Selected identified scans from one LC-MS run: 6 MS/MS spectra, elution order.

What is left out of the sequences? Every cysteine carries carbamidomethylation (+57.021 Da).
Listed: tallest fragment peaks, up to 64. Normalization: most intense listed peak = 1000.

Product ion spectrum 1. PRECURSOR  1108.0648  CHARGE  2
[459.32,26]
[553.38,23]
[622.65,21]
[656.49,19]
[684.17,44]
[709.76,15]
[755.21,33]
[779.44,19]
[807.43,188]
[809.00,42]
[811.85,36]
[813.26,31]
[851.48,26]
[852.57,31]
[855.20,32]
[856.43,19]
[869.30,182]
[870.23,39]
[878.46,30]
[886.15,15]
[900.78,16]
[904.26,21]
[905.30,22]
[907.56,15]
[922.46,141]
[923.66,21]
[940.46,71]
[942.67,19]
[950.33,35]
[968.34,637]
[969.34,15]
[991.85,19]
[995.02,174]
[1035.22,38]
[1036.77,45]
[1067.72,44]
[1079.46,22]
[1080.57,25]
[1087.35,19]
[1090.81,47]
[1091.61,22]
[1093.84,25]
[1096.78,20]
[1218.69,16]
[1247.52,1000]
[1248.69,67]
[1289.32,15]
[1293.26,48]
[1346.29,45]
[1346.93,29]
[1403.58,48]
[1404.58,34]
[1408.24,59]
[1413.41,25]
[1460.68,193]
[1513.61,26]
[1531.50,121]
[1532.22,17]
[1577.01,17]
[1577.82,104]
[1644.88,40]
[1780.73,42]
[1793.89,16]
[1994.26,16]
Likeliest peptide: SGEVVVIAGGVPDIDPQFCAGK
Match probability: 90%
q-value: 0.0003 | Neutral mass: 2214.115 Da | Order taken from the database: S1-I7, P12-D13, I14-D15, P16-F18, C19-K22
What each peak is:
[459.32,26] ?
[553.38,23] ?
[622.65,21] ?
[656.49,19] ?
[684.17,44] b7
[709.76,15] ?
[755.21,33] b8
[779.44,19] ?
[807.43,188] y7
[809.00,42] ?
[811.85,36] ?
[813.26,31] ?
[851.48,26] b10-H2O
[852.57,31] ?
[855.20,32] ?
[856.43,19] ?
[869.30,182] b10
[870.23,39] b10 iso1
[878.46,30] ?
[886.15,15] ?
[900.78,16] ?
[904.26,21] y8-H2O
[905.30,22] y8-NH3
[907.56,15] ?
[922.46,141] y8 or y18^2
[923.66,21] ?
[940.46,71] a11
[942.67,19] ?
[950.33,35] b11-H2O
[968.34,637] b11
[969.34,15] b11 iso1
[991.85,19] ?
[995.02,174] ?
[1035.22,38] y9
[1036.77,45] ?
[1067.72,44] ?
[1079.46,22] ?
[1080.57,25] ?
[1087.35,19] ?
[1090.81,47] ?
[1091.61,22] ?
[1093.84,25] ?
[1096.78,20] ?
[1218.69,16] ?
[1247.52,1000] y11
[1248.69,67] y11 iso1
[1289.32,15] ?
[1293.26,48] ?
[1346.29,45] y12
[1346.93,29] ?
[1403.58,48] y13
[1404.58,34] y13 iso1
[1408.24,59] ?
[1413.41,25] ?
[1460.68,193] y14
[1513.61,26] y15-H2O
[1531.50,121] y15
[1532.22,17] ?
[1577.01,17] ?
[1577.82,104] ?
[1644.88,40] ?
[1780.73,42] b18
[1793.89,16] ?
[1994.26,16] ?

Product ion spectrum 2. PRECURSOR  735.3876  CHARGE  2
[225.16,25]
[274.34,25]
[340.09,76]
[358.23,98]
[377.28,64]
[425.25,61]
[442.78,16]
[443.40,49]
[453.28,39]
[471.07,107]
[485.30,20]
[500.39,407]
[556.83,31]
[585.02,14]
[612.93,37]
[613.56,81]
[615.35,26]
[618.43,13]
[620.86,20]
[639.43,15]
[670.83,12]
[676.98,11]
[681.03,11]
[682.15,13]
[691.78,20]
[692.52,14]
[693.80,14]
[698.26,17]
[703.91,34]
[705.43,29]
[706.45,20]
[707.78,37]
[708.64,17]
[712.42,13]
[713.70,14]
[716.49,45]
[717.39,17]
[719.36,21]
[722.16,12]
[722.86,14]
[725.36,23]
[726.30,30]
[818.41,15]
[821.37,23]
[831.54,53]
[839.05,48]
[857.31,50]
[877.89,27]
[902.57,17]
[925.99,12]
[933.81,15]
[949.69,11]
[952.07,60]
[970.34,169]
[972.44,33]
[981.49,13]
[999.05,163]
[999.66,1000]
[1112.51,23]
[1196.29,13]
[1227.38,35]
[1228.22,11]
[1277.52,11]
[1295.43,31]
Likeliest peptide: ELDIPASMLPEVR
Match probability: 90%
Neutral mass: 1468.761 Da | Order taken from the database: E1-L2, P5-A6, S7-M8, P10-E11
What each peak is:
[225.16,25] b2-H2O
[274.34,25] y2
[340.09,76] b3-H2O
[358.23,98] b3
[377.28,64] ?
[425.25,61] ?
[442.78,16] ?
[443.40,49] ?
[453.28,39] b4-H2O
[471.07,107] b4
[485.30,20] ?
[500.39,407] y4 or y9^2
[556.83,31] y10^2
[585.02,14] ?
[612.93,37] ?
[613.56,81] y5
[615.35,26] ?
[618.43,13] ?
[620.86,20] ?
[639.43,15] ?
[670.83,12] ?
[676.98,11] ?
[681.03,11] ?
[682.15,13] ?
[691.78,20] ?
[692.52,14] ?
[693.80,14] ?
[698.26,17] ?
[703.91,34] ?
[705.43,29] ?
[706.45,20] ?
[707.78,37] ?
[708.64,17] ?
[712.42,13] ?
[713.70,14] ?
[716.49,45] ?
[717.39,17] ?
[719.36,21] ?
[722.16,12] ?
[722.86,14] ?
[725.36,23] ?
[726.30,30] ?
[818.41,15] ?
[821.37,23] ?
[831.54,53] y7
[839.05,48] ?
[857.31,50] b8
[877.89,27] ?
[902.57,17] ?
[925.99,12] ?
[933.81,15] ?
[949.69,11] ?
[952.07,60] ?
[970.34,169] b9
[972.44,33] ?
[981.49,13] ?
[999.05,163] ?
[999.66,1000] y9
[1112.51,23] y10
[1196.29,13] ?
[1227.38,35] y11
[1228.22,11] y11 iso1
[1277.52,11] ?
[1295.43,31] b12

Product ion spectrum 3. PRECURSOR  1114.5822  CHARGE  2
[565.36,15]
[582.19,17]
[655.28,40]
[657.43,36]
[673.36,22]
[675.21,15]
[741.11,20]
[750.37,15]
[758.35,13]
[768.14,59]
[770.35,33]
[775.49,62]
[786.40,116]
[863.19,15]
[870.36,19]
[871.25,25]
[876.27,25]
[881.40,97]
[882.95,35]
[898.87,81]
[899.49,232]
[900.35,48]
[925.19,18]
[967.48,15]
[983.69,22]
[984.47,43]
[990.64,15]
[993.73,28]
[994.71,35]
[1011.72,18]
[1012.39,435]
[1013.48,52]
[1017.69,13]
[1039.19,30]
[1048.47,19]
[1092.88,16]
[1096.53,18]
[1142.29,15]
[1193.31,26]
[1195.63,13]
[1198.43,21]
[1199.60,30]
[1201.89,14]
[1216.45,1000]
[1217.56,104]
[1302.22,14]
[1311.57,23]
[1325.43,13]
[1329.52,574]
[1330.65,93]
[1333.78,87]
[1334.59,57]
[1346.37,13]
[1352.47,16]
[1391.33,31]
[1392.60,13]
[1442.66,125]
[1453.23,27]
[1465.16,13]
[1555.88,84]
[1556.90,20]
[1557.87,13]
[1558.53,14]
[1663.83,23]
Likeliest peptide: EIMEGILILPENTPLGM[Oxidation]DAR
Match probability: 90%
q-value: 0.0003 | Source protein: Phenylalanine--tRNA ligase beta subunit (pheT, A0ABY6HKW3) | Organism: Acetobacterium wieringae | Neutral mass: 2227.150 Da | Order taken from the database: E1-I2, M3-I6, P10-N12, P14-L15, G16-R20
What each peak is:
[565.36,15] ?
[582.19,17] ?
[655.28,40] b6-H2O
[657.43,36] ?
[673.36,22] b6
[675.21,15] ?
[741.11,20] ?
[750.37,15] ?
[758.35,13] ?
[768.14,59] ?
[770.35,33] ?
[775.49,62] y7
[786.40,116] b7
[863.19,15] ?
[870.36,19] ?
[871.25,25] ?
[876.27,25] y8
[881.40,97] b8-H2O
[882.95,35] ?
[898.87,81] ?
[899.49,232] b8
[900.35,48] b8 iso1
[925.19,18] ?
[967.48,15] ?
[983.69,22] ?
[984.47,43] ?
[990.64,15] ?
[993.73,28] y18^2
[994.71,35] b9-H2O
[1011.72,18] ?
[1012.39,435] b9
[1013.48,52] b9 iso1
[1017.69,13] ?
[1039.19,30] ?
[1048.47,19] ?
[1092.88,16] ?
[1096.53,18] ?
[1142.29,15] ?
[1193.31,26] ?
[1195.63,13] ?
[1198.43,21] y11-H2O
[1199.60,30] y11-NH3
[1201.89,14] ?
[1216.45,1000] y11
[1217.56,104] y11 iso1
[1302.22,14] ?
[1311.57,23] y12-H2O
[1325.43,13] ?
[1329.52,574] y12
[1330.65,93] y12 iso1
[1333.78,87] ?
[1334.59,57] ?
[1346.37,13] ?
[1352.47,16] ?
[1391.33,31] ?
[1392.60,13] ?
[1442.66,125] y13
[1453.23,27] ?
[1465.16,13] ?
[1555.88,84] y14
[1556.90,20] y14 iso1
[1557.87,13] ?
[1558.53,14] ?
[1663.83,23] b15

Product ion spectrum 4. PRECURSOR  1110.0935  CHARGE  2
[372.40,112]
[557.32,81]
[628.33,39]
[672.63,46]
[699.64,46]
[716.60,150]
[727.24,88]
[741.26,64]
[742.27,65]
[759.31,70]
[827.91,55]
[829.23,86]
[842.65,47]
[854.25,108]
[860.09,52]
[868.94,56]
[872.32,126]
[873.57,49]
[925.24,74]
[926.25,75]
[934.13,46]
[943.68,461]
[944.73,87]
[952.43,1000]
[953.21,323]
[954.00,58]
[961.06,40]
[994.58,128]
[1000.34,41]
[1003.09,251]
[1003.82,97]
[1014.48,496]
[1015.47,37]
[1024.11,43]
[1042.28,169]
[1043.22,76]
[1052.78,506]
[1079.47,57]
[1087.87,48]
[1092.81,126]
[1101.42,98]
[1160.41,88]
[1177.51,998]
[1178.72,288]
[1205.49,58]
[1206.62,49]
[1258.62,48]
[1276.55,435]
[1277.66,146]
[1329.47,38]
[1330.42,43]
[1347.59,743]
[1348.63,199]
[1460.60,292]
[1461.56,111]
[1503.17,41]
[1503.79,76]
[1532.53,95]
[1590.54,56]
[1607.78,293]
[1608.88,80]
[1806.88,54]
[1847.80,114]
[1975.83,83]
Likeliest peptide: DVTPAQFIAVYANLTQDKPK
Match probability: 99%
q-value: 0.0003 | Source protein: Pyruvate:ferredoxin oxidoreductase (nifJ_3, A0A136WEC6) | Organism: Anaerotignum neopropionicum | Neutral mass: 2218.172 Da | Order taken from the database: A5-Q6, A12-N13, T15-D17, P19-K20
What each peak is:
[372.40,112] ?
[557.32,81] ?
[628.33,39] ?
[672.63,46] ?
[699.64,46] ?
[716.60,150] ?
[727.24,88] ?
[741.26,64] b7-H2O
[742.27,65] b7-NH3
[759.31,70] b7
[827.91,55] ?
[829.23,86] y7
[842.65,47] ?
[854.25,108] b8-H2O
[860.09,52] ?
[868.94,56] ?
[872.32,126] b8
[873.57,49] ?
[925.24,74] ?
[926.25,75] ?
[934.13,46] ?
[943.68,461] ?
[944.73,87] ?
[952.43,1000] y17^2
[953.21,323] ?
[954.00,58] ?
[961.06,40] ?
[994.58,128] ?
[1000.34,41] ?
[1003.09,251] y18^2
[1003.82,97] ?
[1014.48,496] y9
[1015.47,37] y9 iso1
[1024.11,43] ?
[1042.28,169] ?
[1043.22,76] ?
[1052.78,506] y19^2
[1079.47,57] ?
[1087.87,48] ?
[1092.81,126] ?
[1101.42,98] ?
[1160.41,88] y10-NH3
[1177.51,998] y10
[1178.72,288] ?
[1205.49,58] b11
[1206.62,49] b11 iso1
[1258.62,48] ?
[1276.55,435] y11
[1277.66,146] y11 iso1
[1329.47,38] y12-H2O
[1330.42,43] ?
[1347.59,743] y12
[1348.63,199] y12 iso1
[1460.60,292] y13
[1461.56,111] y13 iso1
[1503.17,41] ?
[1503.79,76] b14
[1532.53,95] ?
[1590.54,56] ?
[1607.78,293] y14
[1608.88,80] y14 iso1
[1806.88,54] y16
[1847.80,114] b17
[1975.83,83] b18

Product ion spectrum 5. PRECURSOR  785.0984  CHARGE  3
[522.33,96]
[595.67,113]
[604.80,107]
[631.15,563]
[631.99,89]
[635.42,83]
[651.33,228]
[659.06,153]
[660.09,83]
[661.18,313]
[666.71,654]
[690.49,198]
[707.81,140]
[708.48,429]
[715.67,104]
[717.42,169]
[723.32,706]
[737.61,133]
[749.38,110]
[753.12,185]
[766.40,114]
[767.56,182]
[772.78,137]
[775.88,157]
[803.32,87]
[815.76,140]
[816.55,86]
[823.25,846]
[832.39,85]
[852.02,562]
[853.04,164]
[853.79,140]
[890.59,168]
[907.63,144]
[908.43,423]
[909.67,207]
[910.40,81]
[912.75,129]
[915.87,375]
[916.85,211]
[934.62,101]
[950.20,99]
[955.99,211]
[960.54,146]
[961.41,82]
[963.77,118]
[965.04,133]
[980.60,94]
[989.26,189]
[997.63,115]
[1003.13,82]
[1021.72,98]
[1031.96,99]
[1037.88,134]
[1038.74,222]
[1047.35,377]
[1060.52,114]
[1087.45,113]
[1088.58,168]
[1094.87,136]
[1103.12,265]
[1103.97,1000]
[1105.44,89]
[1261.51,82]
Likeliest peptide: IPTNTPITPAALAAIEAGEDFLK
Match probability: 90%
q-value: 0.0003 | Neutral mass: 2352.273 Da | Order taken from the database: I1-I7, T8-A13, E16-A17, D20-F21
What each peak is:
[522.33,96] y4
[595.67,113] ?
[604.80,107] ?
[631.15,563] b13^2
[631.99,89] ?
[635.42,83] ?
[651.33,228] y5
[659.06,153] ?
[660.09,83] ?
[661.18,313] ?
[666.71,654] b14^2
[690.49,198] ?
[707.81,140] ?
[708.48,429] y6
[715.67,104] ?
[717.42,169] ?
[723.32,706] b15^2
[737.61,133] b7
[749.38,110] ?
[753.12,185] ?
[766.40,114] ?
[767.56,182] ?
[772.78,137] ?
[775.88,157] ?
[803.32,87] ?
[815.76,140] ?
[816.55,86] ?
[823.25,846] b17^2
[832.39,85] ?
[852.02,562] b18^2
[853.04,164] ?
[853.79,140] ?
[890.59,168] ?
[907.63,144] ?
[908.43,423] y8
[909.67,207] ?
[910.40,81] ?
[912.75,129] ?
[915.87,375] ?
[916.85,211] ?
[934.62,101] ?
[950.20,99] ?
[955.99,211] ?
[960.54,146] ?
[961.41,82] ?
[963.77,118] ?
[965.04,133] ?
[980.60,94] ?
[989.26,189] ?
[997.63,115] ?
[1003.13,82] ?
[1021.72,98] y20^2 or y9
[1031.96,99] ?
[1037.88,134] ?
[1038.74,222] ?
[1047.35,377] b21^2
[1060.52,114] ?
[1087.45,113] ?
[1088.58,168] ?
[1094.87,136] ?
[1103.12,265] ?
[1103.97,1000] b22^2
[1105.44,89] ?
[1261.51,82] ?

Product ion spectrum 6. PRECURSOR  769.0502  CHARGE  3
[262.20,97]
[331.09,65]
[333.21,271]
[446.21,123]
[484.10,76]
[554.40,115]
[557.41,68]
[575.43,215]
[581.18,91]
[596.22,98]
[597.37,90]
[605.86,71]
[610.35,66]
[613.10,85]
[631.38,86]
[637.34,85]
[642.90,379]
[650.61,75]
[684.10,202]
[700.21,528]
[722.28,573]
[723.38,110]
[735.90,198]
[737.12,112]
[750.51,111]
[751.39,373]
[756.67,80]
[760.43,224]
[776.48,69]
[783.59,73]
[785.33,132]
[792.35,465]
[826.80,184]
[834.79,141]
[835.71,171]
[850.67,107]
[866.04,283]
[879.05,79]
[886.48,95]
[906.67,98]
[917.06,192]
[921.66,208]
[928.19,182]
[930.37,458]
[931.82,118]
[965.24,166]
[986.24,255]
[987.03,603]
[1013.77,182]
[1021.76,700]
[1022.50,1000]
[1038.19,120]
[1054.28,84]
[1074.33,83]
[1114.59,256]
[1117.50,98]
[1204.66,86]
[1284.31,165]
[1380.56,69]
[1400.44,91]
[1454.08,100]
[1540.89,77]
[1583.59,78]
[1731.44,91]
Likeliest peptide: VENTQDQLGEVADALFEIADK
Match probability: 99%
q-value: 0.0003 | Neutral mass: 2304.129 Da | Order taken from the database: V1-T4, Q5-E10, V11-A12, D20-K21
What each peak is:
[262.20,97] y2
[331.09,65] ?
[333.21,271] y3
[446.21,123] y4
[484.10,76] ?
[554.40,115] b5-H2O
[557.41,68] y5-H2O
[575.43,215] y5
[581.18,91] ?
[596.22,98] y11^2
[597.37,90] ?
[605.86,71] ?
[610.35,66] ?
[613.10,85] ?
[631.38,86] ?
[637.34,85] ?
[642.90,379] b12^2
[650.61,75] ?
[684.10,202] ?
[700.21,528] b13^2
[722.28,573] y6
[723.38,110] y6 iso1
[735.90,198] b14^2
[737.12,112] ?
[750.51,111] ?
[751.39,373] ?
[756.67,80] ?
[760.43,224] ?
[776.48,69] ?
[783.59,73] b15-H2O^2
[785.33,132] ?
[792.35,465] b15^2
[826.80,184] ?
[834.79,141] ?
[835.71,171] y7
[850.67,107] ?
[866.04,283] b16^2
[879.05,79] ?
[886.48,95] ?
[906.67,98] y8
[917.06,192] ?
[921.66,208] b17-H2O^2
[928.19,182] ?
[930.37,458] b17^2
[931.82,118] y17^2
[965.24,166] ?
[986.24,255] ?
[987.03,603] b18^2
[1013.77,182] b19-H2O^2
[1021.76,700] y9
[1022.50,1000] b19^2
[1038.19,120] ?
[1054.28,84] ?
[1074.33,83] ?
[1114.59,256] b10
[1117.50,98] ?
[1204.66,86] ?
[1284.31,165] ?
[1380.56,69] ?
[1400.44,91] ?
[1454.08,100] ?
[1540.89,77] ?
[1583.59,78] b15
[1731.44,91] ?

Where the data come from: Species in the dataset: Acetobacterium wieringae and Anaerotignum neopropionicum DSM 3847. The study asks how a synthetic co-culture of the carboxydotrophic acetogen Acetobacterium wieringae strain JM and the propionigenic Anaerotignum neopropionicum converts carbon monoxide into propionate. Co-cultures grown on CO with acetate were sampled for proteomics at the acetogenic phase (day 4) and at later propionigenic phases (days 11 and 15); gel lanes were cut into slices and measured separately. Cell pellets lysed in SDS buffer with sonication; 60 µg protein run shortly on SDS-PAGE, lane cut into four slices, reduced, alkylated, in-gel trypsin digested, C18 cleanup; nanoLC C18 reversed phase, LTQ-Orbitrap XL positive mode, data-dependent CID MS/MS, label-free quantitation. Sample conditions: strain: Acetobacterium wieringae strain JM + Anaerotignum neopropionicum DSM 3847; material: cell pellet; treatment: carbon monoxide with 20 mM acetate; medium: basal medium with 1 mM formate, 0.1 g/L yeast extract, 20 mM acetate, CO/N2/CO2 (50:30:20) headspace; time: day 4; extract: SDS lysate, in-gel trypsin digest; fraction: gel slice 1. Cleavage enzyme: trypsin. For these spectra the fragmentation method was CID. Fragment m/z values are accurate only to about 0.5.